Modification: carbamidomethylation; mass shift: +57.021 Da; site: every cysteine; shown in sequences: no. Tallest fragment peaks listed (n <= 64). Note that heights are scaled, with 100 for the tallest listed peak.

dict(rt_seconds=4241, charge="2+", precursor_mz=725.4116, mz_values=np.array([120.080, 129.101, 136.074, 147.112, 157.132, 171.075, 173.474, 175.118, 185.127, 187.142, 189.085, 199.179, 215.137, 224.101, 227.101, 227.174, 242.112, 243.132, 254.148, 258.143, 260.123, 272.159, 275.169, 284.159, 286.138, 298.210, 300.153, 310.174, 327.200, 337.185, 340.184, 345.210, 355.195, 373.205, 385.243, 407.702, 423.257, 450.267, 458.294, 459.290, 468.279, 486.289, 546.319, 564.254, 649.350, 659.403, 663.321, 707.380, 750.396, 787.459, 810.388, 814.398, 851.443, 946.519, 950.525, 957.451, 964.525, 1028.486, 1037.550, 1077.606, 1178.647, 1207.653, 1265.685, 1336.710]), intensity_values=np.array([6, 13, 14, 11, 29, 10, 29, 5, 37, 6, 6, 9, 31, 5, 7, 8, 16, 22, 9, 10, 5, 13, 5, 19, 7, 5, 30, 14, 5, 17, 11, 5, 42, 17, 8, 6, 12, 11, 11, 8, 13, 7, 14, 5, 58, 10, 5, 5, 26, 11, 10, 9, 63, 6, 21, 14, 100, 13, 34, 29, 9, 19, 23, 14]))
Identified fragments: {"147.112": "y1 +K", "310.174": "y2 +Y", "423.257": "y3 +L", "649.350": "y5 +PE", "750.396": "y6 +T", "851.443": "y7 +T", "964.525": "y8 +L", "1077.606": "y9 +I", "1178.647": "y10 +T", "1265.685": "y11 +S", "185.127": "b2 +IA", "272.159": "b3 +S", "373.205": "b4 +T", "486.289": "b5 +I", "129.101": "y1-H2O", "946.519": "y8-H2O", "254.148": "b3-H2O", "355.195": "b4-H2O", "468.279": "b5-H2O", "157.132": "a2", "345.210": "a4", "458.294": "a5", "171.075": "int ST-H2O", "187.142": "int TI-CO", "189.085": "int ST", "199.179": "int IL-CO", "215.137": "int TI", "227.101": "int PE", "227.174": "int IL", "242.112": "int AST-H2O", "260.123": "int AST", "340.184": "int PEL", "136.074": "Y immonium"}
Suggested sequence: IASTILTTPELYK
ID confidence: confident
Lower-ranked matches: none in contention
Molecular formula: C67H112N14O21; Precursor error: -2.8 ppm; Explained intensity: 63%; Observed mass: 1448.809 Da; Order not shown by the fragments: I1-A2, P9-E10
Probable second peptide in the scan: IEGLSYQLSALQK [z=2] - b2 243.132, y2 275.169, b3 300.153, y4 459.290, y5 546.319, y6 659.403, y7 787.459, y8 950.525, y9 1037.550, y11 1207.653

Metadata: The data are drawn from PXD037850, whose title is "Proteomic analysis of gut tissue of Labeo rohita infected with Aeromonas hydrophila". The analysed material came from Labeo rohita. Experimental condition: material: intestine tissue; treatment: vehicle (PBS injection); time: 48 hours post infection. Enzymatic digestion was performed using trypsin. The instrument was Orbitrap Fusion, and the fragmentation method was HCD.